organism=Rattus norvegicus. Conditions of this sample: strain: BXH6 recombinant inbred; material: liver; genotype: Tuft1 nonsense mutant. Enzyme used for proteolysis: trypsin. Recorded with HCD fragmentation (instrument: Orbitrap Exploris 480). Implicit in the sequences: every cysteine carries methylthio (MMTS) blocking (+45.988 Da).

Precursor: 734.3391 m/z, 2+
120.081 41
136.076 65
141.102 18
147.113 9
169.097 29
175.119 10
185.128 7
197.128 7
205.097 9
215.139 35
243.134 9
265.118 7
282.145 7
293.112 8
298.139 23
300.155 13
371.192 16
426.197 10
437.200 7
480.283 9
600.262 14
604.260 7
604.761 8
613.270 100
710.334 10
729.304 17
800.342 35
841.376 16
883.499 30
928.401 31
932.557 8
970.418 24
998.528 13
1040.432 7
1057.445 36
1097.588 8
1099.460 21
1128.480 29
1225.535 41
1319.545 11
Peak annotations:
y1 +R	175.119
y3 +CI	437.200
y4 +Y	600.262
y5 +E	729.304
y6 +A	800.342
y7 +Q	928.401
y8 +E	1057.445
y9 +A	1128.480
y10 +P	1225.535
y10^2	613.270
b2 +EL	243.134
y10-18^2	604.260
y10-17^2	604.761
a2	215.139
internal PA-28	141.102
internal PA	169.097
internal EY-28	265.118
internal EY	293.112
internal PAE	298.139
internal PAEQ	426.197
imm Y	136.076
Leading candidate: ELPAEQAEYCIR, 99%
Mods: only the fixed ones; Calculated mass: 1466.6534 Da; Backbone bonds with an ion: 9 of 11; Protein match: Actinin alpha 3, isoform CRA_a (Actn3, F7FM00); Protein positions: 859-870; Precursor neutral mass: 1466.664 Da